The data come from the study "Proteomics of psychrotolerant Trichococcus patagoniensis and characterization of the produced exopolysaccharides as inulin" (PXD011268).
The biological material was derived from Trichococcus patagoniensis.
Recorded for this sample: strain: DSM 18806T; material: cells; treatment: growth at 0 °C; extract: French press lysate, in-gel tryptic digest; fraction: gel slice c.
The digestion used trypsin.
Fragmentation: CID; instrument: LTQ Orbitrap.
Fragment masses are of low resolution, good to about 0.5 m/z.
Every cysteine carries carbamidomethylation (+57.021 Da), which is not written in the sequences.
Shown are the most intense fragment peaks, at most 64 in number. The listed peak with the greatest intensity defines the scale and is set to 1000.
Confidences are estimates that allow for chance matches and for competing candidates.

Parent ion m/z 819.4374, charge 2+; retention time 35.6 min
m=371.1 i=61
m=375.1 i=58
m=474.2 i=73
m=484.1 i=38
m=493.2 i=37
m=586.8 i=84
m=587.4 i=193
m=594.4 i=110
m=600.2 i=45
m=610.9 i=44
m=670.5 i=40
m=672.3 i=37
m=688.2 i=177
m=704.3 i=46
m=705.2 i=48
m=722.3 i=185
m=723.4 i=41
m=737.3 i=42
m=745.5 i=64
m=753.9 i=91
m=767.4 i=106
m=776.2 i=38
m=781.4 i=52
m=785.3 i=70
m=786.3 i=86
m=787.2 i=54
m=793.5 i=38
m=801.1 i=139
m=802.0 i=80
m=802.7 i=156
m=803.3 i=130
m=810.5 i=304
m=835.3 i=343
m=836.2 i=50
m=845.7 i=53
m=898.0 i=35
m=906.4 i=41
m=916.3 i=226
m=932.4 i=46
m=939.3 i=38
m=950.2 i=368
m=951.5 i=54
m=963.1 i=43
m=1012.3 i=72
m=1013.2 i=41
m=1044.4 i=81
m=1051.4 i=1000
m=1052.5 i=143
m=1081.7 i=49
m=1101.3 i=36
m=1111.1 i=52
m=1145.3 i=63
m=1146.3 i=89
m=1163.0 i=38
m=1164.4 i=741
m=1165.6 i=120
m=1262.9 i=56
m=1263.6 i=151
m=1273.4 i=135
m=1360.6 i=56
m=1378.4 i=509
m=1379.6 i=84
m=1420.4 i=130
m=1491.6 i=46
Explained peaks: y5 493.2, y6 +T 594.4, y7 +Q 722.3, y8 +I 835.3, y9 +D 950.2, y10 +T 1051.4, y11 +L 1164.4, y12 +V 1263.6, y13 +D 1378.4, y14(2+) +K 753.9, b3 +MKD 375.1, b4 +V 474.2, b5 +L 587.4, b6 +T 688.2, b7 +D 803.3, b8 +I 916.3, b9 +Q 1044.4, b10 +T 1145.3, b12 +GA 1273.4, b13 +F 1420.4, b14 +A 1491.6, y7-18 704.3, y7-17 705.2, y9-18 932.4, y11-18 1146.3, y13-18 1360.6, b7-18 785.3, b7-17 786.3, parent-18(2+) 810.5, y7+i 723.4, b7-17+i 787.2, y8+i 836.2, y10+i 1052.5, y11+i 1165.6, y13+i 1379.6
Best hit: MKDVLTDIQTGAFAK
Match confidence: almost certain, 99%
Elemental formula: C72H120N18O23S
Calculated mass: 1636.8494 Da
Precursor error: +6.6 ppm
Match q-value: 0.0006
From protein: Ketol-acid reductoisomerase (NADP(+)) (ilvC, A0A2T5IKW6)
Species: Trichococcus patagoniensis
Neutral mass: 1636.860 Da
Order not fixed by the main ion series: G11-A12